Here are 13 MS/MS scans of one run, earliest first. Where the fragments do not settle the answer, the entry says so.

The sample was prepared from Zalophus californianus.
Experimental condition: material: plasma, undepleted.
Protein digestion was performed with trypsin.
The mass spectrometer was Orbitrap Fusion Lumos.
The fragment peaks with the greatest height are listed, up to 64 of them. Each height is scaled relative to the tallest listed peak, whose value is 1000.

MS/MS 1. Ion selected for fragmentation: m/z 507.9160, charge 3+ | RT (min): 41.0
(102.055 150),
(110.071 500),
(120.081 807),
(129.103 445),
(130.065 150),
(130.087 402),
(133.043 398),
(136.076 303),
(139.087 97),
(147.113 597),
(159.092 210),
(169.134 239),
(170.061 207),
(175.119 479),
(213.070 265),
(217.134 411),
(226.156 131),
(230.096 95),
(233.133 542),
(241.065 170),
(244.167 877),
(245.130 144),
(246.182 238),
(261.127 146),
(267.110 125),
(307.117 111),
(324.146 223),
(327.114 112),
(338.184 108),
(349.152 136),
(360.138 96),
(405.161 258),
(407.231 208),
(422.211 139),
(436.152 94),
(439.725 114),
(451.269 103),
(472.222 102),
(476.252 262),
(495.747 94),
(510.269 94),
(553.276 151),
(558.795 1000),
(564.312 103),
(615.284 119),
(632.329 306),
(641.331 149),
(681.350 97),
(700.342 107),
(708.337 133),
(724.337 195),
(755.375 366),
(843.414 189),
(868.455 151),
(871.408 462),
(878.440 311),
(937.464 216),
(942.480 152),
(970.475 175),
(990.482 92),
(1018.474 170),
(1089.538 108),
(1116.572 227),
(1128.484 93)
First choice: C(cam)PFPSRPDNGFVK selected as M+1 - very high
Assigned peaks: 147.113 y1, 246.182 y2, 564.312 y5, 510.269 y9++, 558.795 y10++, 632.329 y11++, 405.161 b3, 1128.484 b10, 129.103 y1-H2O, 130.087 y1-NH3, 133.043 a1, 230.096 a2, 553.276 PSRPD internal, 120.081 imm F

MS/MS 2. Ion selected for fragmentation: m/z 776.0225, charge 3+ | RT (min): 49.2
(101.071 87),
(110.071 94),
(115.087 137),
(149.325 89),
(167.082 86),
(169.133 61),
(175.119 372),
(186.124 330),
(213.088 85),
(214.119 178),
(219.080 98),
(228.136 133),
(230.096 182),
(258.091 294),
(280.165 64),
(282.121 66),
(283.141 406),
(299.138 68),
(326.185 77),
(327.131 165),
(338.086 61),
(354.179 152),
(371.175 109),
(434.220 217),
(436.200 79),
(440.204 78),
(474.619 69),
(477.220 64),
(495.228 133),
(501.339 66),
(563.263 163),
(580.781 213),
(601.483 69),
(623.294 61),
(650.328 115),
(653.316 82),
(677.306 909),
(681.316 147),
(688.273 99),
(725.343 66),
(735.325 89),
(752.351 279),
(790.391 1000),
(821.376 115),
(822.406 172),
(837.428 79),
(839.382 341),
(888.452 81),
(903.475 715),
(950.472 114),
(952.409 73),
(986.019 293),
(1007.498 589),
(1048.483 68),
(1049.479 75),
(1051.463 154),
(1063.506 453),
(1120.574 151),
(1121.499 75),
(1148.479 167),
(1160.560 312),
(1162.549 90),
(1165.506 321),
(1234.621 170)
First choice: NVGSHWASPDNPC(cam)LINEC(cam)VR selected as M+1 - very high
Assigned peaks: 175.119 y1, 434.220 y3, 563.263 y4, 677.306 y5, 790.391 y6, 903.475 y7, 1063.506 y8, 1160.560 y9, 580.781 y9++, 214.119 b2, 495.228 b5, 681.316 b6, 752.351 b7, 839.382 b8, 1051.463 b10, 1165.506 b11, 477.220 b5-H2O, 735.325 b7-NH3, 821.376 b8-H2O, 1148.479 b11-NH3, 186.124 a2, 653.316 a6, 213.088 PD internal, 228.136 IN internal, 230.096 PC(cam)-CO internal, 258.091 PC(cam) internal, 282.121 GSH internal, 327.131 PDN internal, 371.175 PC(cam)L internal, 110.071 imm H

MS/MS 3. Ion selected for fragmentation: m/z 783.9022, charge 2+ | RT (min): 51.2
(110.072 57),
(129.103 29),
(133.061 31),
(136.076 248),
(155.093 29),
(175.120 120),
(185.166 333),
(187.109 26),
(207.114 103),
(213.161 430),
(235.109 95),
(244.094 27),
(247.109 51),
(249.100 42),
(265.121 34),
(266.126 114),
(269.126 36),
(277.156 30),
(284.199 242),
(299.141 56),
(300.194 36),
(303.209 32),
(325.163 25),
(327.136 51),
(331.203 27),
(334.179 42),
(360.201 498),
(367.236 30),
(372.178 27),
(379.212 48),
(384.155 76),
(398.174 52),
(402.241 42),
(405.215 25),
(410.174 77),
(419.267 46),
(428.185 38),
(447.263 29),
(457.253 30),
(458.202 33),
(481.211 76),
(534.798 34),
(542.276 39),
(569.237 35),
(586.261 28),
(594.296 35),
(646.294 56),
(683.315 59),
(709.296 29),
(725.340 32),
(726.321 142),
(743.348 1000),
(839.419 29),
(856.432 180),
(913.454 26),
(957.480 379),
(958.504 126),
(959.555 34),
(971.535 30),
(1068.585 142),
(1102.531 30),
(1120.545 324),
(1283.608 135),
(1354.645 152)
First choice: LVAYYTLPGNN(deam)GQR - very high
Assigned peaks: 175.120 y1, 360.201 y3, 646.294 y6, 743.348 y7, 372.178 y7++, 856.432 y8, 957.480 y9, 1120.545 y10, 1283.608 y11, 1354.645 y12, 213.161 b2, 284.199 b3, 447.263 b4, 458.202 y4-NH3, 726.321 y7-NH3, 1102.531 y10-H2O, 185.166 a2, 419.267 a4, 207.114 AY-CO internal, 235.109 AY internal, 247.109 YT-H2O internal, 265.121 YT internal, 269.126 PGN internal, 299.141 YY-CO internal, 327.136 YY internal, 334.179 VAY internal, 384.155 PGNN(deam) internal, 398.174 AYY internal, 410.174 YYT-H2O internal, 428.185 YYT internal, 569.237 PGNN(deam)GQ internal, 136.076 imm Y

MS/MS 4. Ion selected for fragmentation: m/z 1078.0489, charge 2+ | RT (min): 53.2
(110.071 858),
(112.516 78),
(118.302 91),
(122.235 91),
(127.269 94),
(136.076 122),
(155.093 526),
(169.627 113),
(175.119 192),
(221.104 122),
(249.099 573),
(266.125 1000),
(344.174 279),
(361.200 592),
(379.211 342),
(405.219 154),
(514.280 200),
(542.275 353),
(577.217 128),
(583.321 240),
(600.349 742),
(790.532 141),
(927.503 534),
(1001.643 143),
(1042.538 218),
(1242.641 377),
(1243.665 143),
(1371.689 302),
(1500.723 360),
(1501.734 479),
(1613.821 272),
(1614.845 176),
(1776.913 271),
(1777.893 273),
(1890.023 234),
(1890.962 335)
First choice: HQLYIEETVN(deam)NNVPTNLR - high
Assigned peaks: 175.119 y1, 600.349 y5, 927.503 y8, 1042.538 y9, 1242.641 y11, 1371.689 y12, 1500.723 y13, 1613.821 y14, 266.125 b2, 379.211 b3, 542.275 b4, 583.321 y5-NH3, 249.099 b2-NH3, 361.200 b3-H2O, 514.280 a4, 110.071 imm H, 136.076 imm Y, 1501.734 y13 isotope

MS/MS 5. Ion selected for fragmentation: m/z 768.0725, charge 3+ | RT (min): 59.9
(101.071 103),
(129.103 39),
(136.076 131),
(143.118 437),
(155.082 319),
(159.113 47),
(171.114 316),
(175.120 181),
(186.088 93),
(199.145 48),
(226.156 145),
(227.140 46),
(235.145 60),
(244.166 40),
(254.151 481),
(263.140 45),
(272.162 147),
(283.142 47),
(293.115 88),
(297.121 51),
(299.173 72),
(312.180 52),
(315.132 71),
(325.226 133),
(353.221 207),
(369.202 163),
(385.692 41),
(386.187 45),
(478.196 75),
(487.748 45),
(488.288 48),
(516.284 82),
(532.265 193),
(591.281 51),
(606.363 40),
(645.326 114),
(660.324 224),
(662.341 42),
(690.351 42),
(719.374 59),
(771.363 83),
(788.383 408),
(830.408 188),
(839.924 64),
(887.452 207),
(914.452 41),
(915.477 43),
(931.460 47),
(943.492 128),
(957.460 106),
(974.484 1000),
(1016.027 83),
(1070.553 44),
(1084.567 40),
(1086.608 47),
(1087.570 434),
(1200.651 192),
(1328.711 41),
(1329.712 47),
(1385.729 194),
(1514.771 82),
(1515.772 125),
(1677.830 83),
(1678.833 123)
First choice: GLTPGVVYEGQLISVQQYGHR selected as M+1 - very high
Assigned peaks: 175.120 y1, 312.180 y2, 369.202 y3, 532.265 y4, 660.324 y5, 788.383 y6, 887.452 y7, 974.484 y8, 487.748 y8++, 1087.570 y9, 1200.651 y10, 1328.711 y11, 1385.729 y12, 1514.771 y13, 1677.830 y14, 171.114 b2, 272.162 b3, 771.363 y6-NH3, 386.187 y6-NH3++, 957.460 y8-NH3, 1070.553 y9-NH3, 254.151 b3-H2O, 606.363 b7-H2O, 143.118 a2, 244.166 a3, 155.082 PG internal, 186.088 GQ internal, 199.145 VV internal, 235.145 VY-CO internal, 263.140 VY internal, 293.115 YE internal, 297.121 EGQ-H2O internal, 299.173 GQL internal, 315.132 EGQ internal, 353.221 PGVV internal, 478.196 YEGQ internal, 516.284 PGVVY internal, 645.326 PGVVYE internal, 101.071 imm Q, 136.076 imm Y, 1329.712 y11 isotope, 1515.772 y13 isotope, 1678.833 y14 isotope

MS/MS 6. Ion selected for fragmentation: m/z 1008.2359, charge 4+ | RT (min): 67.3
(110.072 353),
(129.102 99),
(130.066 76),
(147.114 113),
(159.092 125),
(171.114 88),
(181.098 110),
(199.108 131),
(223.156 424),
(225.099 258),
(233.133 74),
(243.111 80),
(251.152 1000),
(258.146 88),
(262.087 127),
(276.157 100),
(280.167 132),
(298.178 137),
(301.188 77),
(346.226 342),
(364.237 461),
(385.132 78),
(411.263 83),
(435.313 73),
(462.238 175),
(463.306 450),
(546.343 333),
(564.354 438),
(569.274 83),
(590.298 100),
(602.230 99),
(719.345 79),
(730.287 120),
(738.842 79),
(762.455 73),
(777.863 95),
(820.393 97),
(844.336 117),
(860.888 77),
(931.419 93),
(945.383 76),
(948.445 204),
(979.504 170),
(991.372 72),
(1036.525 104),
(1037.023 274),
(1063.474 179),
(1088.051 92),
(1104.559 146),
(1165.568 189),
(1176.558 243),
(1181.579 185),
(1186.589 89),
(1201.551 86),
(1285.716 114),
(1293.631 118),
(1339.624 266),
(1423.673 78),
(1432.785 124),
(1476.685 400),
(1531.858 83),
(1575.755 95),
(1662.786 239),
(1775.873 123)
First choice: HLIVTPTGC(cam)GEQNM(ox)IGMTPTVISVHYLDQTEQWEK selected as M+1 - very high
Assigned peaks: 147.114 y1, 276.157 y2, 462.238 y3, 590.298 y4, 719.345 y5, 820.393 y6, 948.445 y7, 1063.474 y8, 1176.558 y9, 1339.624 y10, 1476.685 y11, 738.842 y11++, 1575.755 y12, 1662.786 y13, 1775.873 y14, 1037.023 y17++, 1181.579 y20++, 251.152 b2, 364.237 b3, 463.306 b4, 564.354 b5, 762.455 b7, 979.504 b9, 1036.525 b10, 1165.568 b11, 1293.631 b12, 777.863 b14++, 129.102 y1-H2O, 258.146 y2-H2O, 931.419 y7-NH3, 346.226 b3-H2O, 546.343 b5-H2O, 223.156 a2, 435.313 a4, 171.114 IG internal, 181.098 TP-H2O internal, 199.108 TP internal, 243.111 QN internal, 262.087 NM(ox) internal, 280.167 VTP-H2O internal, 298.178 VTP internal, 411.263 IVTP internal, 602.230 PTGC(cam)GE internal, 110.072 imm H, 159.092 imm W

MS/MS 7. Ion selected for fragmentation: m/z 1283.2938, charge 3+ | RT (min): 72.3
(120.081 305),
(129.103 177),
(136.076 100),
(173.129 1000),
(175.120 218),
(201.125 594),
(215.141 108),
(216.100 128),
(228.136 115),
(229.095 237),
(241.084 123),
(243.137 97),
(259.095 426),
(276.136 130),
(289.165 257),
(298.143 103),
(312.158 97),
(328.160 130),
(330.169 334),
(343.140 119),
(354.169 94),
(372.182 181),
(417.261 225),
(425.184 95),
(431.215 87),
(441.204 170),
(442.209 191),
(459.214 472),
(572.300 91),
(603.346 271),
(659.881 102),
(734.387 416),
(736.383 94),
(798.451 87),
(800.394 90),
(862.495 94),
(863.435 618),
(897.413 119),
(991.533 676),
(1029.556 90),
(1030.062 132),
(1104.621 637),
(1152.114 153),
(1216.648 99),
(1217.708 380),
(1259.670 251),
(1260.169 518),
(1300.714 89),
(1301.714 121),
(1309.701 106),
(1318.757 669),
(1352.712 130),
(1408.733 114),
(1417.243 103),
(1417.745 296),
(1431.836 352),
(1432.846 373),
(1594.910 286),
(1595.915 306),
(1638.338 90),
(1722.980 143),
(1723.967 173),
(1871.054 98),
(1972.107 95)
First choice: SIEELNNN(deam)VESVSQSSASTFQYITLLKEMWKNR selected as M+1 - low; SIEELNN(deam)NVESVSQSSASTFQYITLLKEMWKNR selected as M+1 - very low; SIEELN(deam)NNVESVSQSSASTFQYITLLKEMWKNR selected as M+1 - very low; SIEELNNNVESVSQSSASTFQYITLLKEMWKNR selected as M+2 - very low
A deamidated peptide is hard to tell from a heavier isotope of the unmodified one.
Assigned peaks, assuming the first: 175.120 y1, 289.165 y2, 417.261 y3, 603.346 y4, 734.387 y5, 863.435 y6, 991.533 y7, 1104.621 y8, 1217.708 y9, 1318.757 y10, 659.881 y10++, 1431.836 y11, 1594.910 y12, 1722.980 y13, 1029.556 y16++, 1152.114 y19++, 1259.670 y21++, 1352.712 y23++, 1417.243 y24++, 1638.338 y28++, 201.125 b2, 330.169 b3, 459.214 b4, 572.300 b5, 800.394 b7, 1300.714 y10-H2O, 1301.714 y10-NH3, 1408.733 y24-NH3++, 312.158 b3-H2O, 441.204 b4-H2O, 897.413 b8-H2O, 173.129 a2, 215.141 IT internal, 216.100 SQ internal, 228.136 LN internal, 229.095 NN internal, 241.084 EE-H2O internal, 243.137 IE internal, 259.095 EE internal, 276.136 FQ internal, 354.169 IEE-H2O internal, 372.182 IEE internal, 120.081 imm F, 136.076 imm Y, 1030.062 y16++ isotope, 1260.169 y21++ isotope, 1417.745 y24++ isotope, 1432.846 y11 isotope, 1595.915 y12 isotope

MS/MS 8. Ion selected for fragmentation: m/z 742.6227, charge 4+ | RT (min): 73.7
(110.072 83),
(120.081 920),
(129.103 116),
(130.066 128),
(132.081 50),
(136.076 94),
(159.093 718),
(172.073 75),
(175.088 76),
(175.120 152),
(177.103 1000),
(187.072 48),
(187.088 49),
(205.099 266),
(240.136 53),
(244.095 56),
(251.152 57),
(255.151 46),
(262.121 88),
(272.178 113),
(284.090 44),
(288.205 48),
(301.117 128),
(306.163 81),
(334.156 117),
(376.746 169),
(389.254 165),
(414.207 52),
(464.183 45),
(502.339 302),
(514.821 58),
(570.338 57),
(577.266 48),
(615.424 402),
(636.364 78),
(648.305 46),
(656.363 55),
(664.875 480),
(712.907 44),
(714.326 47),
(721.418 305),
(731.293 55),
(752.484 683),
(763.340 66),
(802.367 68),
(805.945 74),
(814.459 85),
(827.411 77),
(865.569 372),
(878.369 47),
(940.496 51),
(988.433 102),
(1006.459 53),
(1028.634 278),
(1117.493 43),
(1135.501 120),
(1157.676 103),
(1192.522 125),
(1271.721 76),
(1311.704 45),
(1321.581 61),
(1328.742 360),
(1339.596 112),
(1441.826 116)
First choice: GFGSLDDKGEGEFWLGNEYLHLLTLR selected as M+1 - very high
Assigned peaks: 175.120 y1, 288.205 y2, 389.254 y3, 502.339 y4, 615.424 y5, 752.484 y6, 376.746 y6++, 865.569 y7, 1028.634 y8, 514.821 y8++, 1157.676 y9, 1271.721 y10, 636.364 y10++, 1328.742 y11, 664.875 y11++, 1441.826 y12, 721.418 y12++, 814.459 y13++, 205.099 b2, 262.121 b3, 577.266 b6, 1006.459 b10, 1192.522 b12, 1339.596 b13, 763.340 b14++, 570.338 y9-H2O++, 656.363 y11-NH3++, 712.907 y12-NH3++, 805.945 y13-NH3++, 187.088 b2-H2O, 1321.581 b13-H2O, 177.103 a2, 172.073 GN internal, 187.072 GE internal, 244.095 NE internal, 251.152 LH internal, 301.117 GNE internal, 306.163 FW-CO internal, 334.156 FW internal, 464.183 GNEY internal, 110.072 imm H, 120.081 imm F, 136.076 imm Y, 159.093 imm W

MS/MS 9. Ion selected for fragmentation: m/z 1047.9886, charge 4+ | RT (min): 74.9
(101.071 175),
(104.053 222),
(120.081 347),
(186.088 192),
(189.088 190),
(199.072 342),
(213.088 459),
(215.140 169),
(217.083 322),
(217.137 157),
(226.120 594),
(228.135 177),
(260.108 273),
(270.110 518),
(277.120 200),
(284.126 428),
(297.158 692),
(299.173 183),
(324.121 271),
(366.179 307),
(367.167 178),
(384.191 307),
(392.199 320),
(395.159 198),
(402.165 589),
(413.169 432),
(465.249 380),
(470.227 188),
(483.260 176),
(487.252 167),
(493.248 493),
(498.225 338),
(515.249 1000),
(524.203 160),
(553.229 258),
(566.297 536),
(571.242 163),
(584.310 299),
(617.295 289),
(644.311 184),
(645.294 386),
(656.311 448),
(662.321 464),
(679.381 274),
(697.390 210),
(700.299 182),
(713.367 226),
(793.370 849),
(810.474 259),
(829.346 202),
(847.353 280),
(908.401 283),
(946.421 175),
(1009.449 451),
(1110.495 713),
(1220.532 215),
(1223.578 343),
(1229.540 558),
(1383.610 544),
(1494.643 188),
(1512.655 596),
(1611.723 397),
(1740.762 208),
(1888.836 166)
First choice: DTANLFPQASVTLLMQPDAEGTFEVEC(cam)LTTDHYTGGMK selected as M+1 - high
Assigned peaks: 392.199 y4, 493.248 y5, 656.311 y6, 793.370 y7, 908.401 y8, 1009.449 y9, 1110.495 y10, 1223.578 y11, 1383.610 y12, 1512.655 y13, 1611.723 y14, 1740.762 y15, 1229.540 y22++, 217.083 b2, 402.165 b4, 515.249 b5, 662.321 b6, 1494.643 y13-H2O, 1220.532 y22-H2O++, 199.072 b2-H2O, 270.110 b3-H2O, 498.225 b5-NH3, 644.311 b6-H2O, 645.294 b6-NH3, 189.088 a2, 487.252 a5, 186.088 AN internal, 213.088 PD internal, 215.140 TL internal, 226.120 PQ internal, 228.135 NL internal, 260.108 MQ internal, 277.120 FE internal, 284.126 PDA internal, 297.158 PQA internal, 299.173 ANL internal, 384.191 PQAS internal, 413.169 PDAE internal, 483.260 PQASV internal, 571.242 PDAEGT internal, 584.310 PQASVT internal, 101.071 imm Q, 104.053 imm M, 120.081 imm F

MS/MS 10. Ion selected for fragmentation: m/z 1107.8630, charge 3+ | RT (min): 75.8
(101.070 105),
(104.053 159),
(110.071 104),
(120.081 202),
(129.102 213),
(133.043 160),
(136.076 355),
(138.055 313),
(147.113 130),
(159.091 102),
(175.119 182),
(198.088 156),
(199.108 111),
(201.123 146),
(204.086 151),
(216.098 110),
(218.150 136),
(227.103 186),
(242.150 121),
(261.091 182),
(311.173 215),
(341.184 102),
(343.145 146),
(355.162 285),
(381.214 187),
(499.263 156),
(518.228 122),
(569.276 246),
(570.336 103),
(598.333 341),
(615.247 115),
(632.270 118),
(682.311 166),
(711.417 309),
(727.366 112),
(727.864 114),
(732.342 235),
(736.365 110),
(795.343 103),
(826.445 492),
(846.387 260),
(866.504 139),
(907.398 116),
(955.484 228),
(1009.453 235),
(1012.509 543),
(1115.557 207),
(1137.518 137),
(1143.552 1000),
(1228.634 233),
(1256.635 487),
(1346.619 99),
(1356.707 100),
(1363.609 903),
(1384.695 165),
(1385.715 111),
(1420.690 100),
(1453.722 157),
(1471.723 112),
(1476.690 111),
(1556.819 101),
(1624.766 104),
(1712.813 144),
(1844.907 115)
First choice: RDNIVLDEGMLQSLMELPEQYNYGMYAK selected as M+1 - very high
Assigned peaks: 147.113 y1, 218.150 y2, 381.214 y3, 569.276 y5, 732.342 y6, 846.387 y7, 1009.453 y8, 1137.518 y9, 1363.609 y11, 682.311 y11++, 1476.690 y12, 499.263 b4, 598.333 b5, 711.417 b6, 826.445 b7, 955.484 b8, 1012.509 b9, 1143.552 b10, 1256.635 b11, 1384.695 b12, 1471.723 b13, 736.365 b13++, 1844.907 b16, 129.102 y1-H2O, 201.123 y2-NH3, 1453.722 b13-H2O, 727.366 b13-H2O++, 727.864 b13-NH3++, 570.336 a5, 1115.557 a10, 1228.634 a11, 1356.707 a12, 198.088 QS-H2O internal, 199.108 PE-CO internal, 216.098 QS internal, 227.103 PE internal, 242.150 LQ internal, 261.091 ME internal, 355.162 PEQ internal, 518.228 PEQY internal, 632.270 PEQYN internal, 101.070 imm Q, 104.053 imm M, 136.076 imm Y

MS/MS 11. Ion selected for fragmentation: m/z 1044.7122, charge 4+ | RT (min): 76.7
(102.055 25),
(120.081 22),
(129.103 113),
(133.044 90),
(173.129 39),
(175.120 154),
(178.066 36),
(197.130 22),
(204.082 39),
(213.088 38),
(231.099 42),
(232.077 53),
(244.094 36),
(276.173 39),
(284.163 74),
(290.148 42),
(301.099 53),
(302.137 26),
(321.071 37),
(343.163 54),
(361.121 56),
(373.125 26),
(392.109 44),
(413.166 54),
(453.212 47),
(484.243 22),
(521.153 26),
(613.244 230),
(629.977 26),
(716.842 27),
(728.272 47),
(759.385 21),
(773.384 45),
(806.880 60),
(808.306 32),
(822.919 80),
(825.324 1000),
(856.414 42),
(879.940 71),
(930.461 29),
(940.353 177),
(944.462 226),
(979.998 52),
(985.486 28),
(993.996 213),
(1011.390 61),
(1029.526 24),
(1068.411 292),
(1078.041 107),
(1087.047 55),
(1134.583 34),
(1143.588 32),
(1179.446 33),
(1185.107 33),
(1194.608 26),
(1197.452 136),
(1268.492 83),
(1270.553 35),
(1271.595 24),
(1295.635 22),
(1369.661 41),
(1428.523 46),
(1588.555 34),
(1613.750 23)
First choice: KFPSGTFEQIC(cam)HLVNEVVSLTEAC(cam)C(cam)AEGADPDC(cam)YDR selected as M+1 - very high
Assigned peaks: 175.120 y1, 290.148 y2, 453.212 y3, 613.244 y4, 728.272 y5, 825.324 y6, 413.166 y6++, 940.353 y7, 1011.390 y8, 1068.411 y9, 1197.452 y10, 1268.492 y11, 1428.523 y12, 1588.555 y13, 276.173 b2, 716.842 b12++, 773.384 b13++, 822.919 b14++, 879.940 b15++, 944.462 b16++, 629.977 b16+++, 993.996 b17++, 1087.047 b19++, 1143.588 b20++, 1179.446 y10-H2O, 985.486 b17-NH3++, 1078.041 b19-H2O++, 1134.583 b20-H2O++, 1185.107 b21-H2O++, 204.082 AC(cam)-CO internal, 213.088 DP internal, 231.099 TE internal, 232.077 AC(cam) internal, 244.094 NE internal, 302.137 TEA internal, 321.071 C(cam)C(cam) internal, 343.163 VNE internal, 361.121 EAC(cam) internal, 392.109 AC(cam)C(cam) internal, 521.153 EAC(cam)C(cam) internal, 102.055 imm E, 120.081 imm F, 133.044 imm C(cam)

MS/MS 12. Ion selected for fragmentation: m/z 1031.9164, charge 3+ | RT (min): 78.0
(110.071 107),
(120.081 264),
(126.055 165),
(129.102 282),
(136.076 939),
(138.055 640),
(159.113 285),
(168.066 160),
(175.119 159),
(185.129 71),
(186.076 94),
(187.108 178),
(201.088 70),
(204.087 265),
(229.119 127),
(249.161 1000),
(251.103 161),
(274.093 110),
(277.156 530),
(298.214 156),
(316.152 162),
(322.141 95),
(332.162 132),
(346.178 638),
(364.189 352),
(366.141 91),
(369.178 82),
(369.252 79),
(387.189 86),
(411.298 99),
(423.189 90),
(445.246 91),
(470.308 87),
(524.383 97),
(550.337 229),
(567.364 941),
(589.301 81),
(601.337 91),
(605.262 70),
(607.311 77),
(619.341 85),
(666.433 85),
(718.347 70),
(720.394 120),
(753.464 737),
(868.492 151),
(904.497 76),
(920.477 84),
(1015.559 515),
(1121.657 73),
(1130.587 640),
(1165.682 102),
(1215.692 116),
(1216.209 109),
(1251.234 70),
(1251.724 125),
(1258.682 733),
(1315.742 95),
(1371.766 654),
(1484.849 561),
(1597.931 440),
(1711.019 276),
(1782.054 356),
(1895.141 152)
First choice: LYSVEATSYALLALLLLKDFDSVPPVVR selected as M+1 - very high
Assigned peaks: 175.119 y1, 470.308 y4, 567.364 y5, 666.433 y6, 753.464 y7, 868.492 y8, 1015.559 y9, 1130.587 y10, 1258.682 y11, 1371.766 y12, 1484.849 y13, 1597.931 y14, 1711.019 y15, 1782.054 y16, 1895.141 y17, 1121.657 y20++, 1251.234 y23++, 1315.742 y24++, 277.156 b2, 364.189 b3, 550.337 y5-NH3, 346.178 b3-H2O, 445.246 b4-H2O, 249.161 a2, 159.113 SV-CO internal, 185.129 AL internal, 187.108 SV internal, 201.088 EA internal, 229.119 VE internal, 251.103 YS internal, 298.214 ALL internal, 316.152 SVE internal, 322.141 SYA internal, 369.252 ALLA internal, 387.189 SVEA internal, 411.298 LLAL internal, 423.189 ATSY internal, 120.081 imm F, 136.076 imm Y

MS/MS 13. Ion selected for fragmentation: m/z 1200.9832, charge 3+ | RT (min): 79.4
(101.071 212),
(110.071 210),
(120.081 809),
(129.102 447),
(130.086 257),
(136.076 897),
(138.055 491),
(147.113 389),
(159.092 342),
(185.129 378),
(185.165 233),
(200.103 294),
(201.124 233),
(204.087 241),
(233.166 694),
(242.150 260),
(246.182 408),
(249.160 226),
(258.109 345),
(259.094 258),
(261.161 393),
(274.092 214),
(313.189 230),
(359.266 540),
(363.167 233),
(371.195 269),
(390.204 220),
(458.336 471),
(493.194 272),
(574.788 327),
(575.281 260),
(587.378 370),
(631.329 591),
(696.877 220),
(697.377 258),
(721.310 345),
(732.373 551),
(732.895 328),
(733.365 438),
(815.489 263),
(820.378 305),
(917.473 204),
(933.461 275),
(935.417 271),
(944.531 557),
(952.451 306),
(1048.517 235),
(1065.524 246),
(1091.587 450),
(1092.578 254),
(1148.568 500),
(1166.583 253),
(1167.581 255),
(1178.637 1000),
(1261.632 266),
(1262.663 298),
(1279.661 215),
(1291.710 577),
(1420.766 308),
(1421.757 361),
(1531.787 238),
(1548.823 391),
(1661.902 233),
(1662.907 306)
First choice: FIEENVGYITIIALAQYIQEISFEEVEVLVK selected as M+1 - high
Assigned peaks: 147.113 y1, 246.182 y2, 359.266 y3, 458.336 y4, 587.378 y5, 815.489 y7, 944.531 y8, 1178.637 y10, 1291.710 y11, 1420.766 y12, 1548.823 y13, 1661.902 y14, 261.161 b2, 390.204 b3, 952.451 b8, 1065.524 b9, 1166.583 b10, 1279.661 b11, 129.102 y1-H2O, 130.086 y1-NH3, 1531.787 y13-NH3, 935.417 b8-NH3, 1148.568 b10-H2O, 233.166 a2, 185.129 IA internal, 200.103 AQ internal, 201.124 IS internal, 242.150 IQ internal, 258.109 QE internal, 259.094 EE internal, 313.189 LAQ internal, 363.167 AQY internal, 371.195 IQE internal, 493.194 SFEE internal, 101.071 imm Q, 120.081 imm F, 136.076 imm Y, 1167.581 b10 isotope, 1662.907 y14 isotope